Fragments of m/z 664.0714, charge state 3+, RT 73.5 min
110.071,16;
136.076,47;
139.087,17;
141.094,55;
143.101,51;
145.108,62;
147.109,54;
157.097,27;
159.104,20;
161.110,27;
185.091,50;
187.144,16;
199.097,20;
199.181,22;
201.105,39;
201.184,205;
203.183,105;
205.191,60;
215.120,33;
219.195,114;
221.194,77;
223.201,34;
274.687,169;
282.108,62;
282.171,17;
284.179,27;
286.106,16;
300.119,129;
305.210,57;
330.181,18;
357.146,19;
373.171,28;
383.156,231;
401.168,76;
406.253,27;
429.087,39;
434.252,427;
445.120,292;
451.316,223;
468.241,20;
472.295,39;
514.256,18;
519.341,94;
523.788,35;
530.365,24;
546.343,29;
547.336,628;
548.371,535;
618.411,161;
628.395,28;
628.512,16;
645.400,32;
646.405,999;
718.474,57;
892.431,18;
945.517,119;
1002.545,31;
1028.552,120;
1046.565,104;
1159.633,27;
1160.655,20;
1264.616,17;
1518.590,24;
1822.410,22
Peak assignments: 157.097 (PS-CO internal) | 185.091 (PS internal) | 274.687 (y2^2) | 282.108 (PSD-H2O internal) | 300.119 (PSD internal) | 305.210 (tag ion) | 401.168 (PSDT internal) | 406.253 (a1) | 434.252 (b1) | 451.316 (y1) | 514.256 (PSDTL internal) | 519.341 (a2) | 530.365 (y2-H2O) | 547.336 (b2) | 548.371 (y2) | 618.411 (a3) | 628.395 (b3-H2O) | 646.405 (b3) | 718.474 (y4) | 945.517 (b6) | 1028.552 (b7-H2O) | 1046.565 (b7) | 1159.633 (b8) | 1160.655 (b8 13C)
Candidate sequences:
1. (+304.21)-ELVPSDTLLGLPK(+304.21) | 99%
Modified residues: an iTRAQ 8-plex tag on the N-terminus and an iTRAQ 8-plex tag on K13
Elemental formula: C77[13C]14H156N20[15N]2O26
Monoisotopic mass: 1989.1972 Da
Error: -2.4 ppm
Bond coverage: 9 of 12
From protein: Rho guanine nucleotide exchange factor 1 (Arhgef1, Q9Z1I6)
Precursor neutral mass: 1989.192 Da
Order not fixed by the main ion series: P4-D6, G10-L11

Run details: In terms of species, the sample is from Rattus rattus. Experimental condition: material: INS-1E insulinoma cells; strain: INS-1E. Enzyme used for proteolysis: trypsin. Which instrument and fragmentation? LTQ Orbitrap Velos and HCD.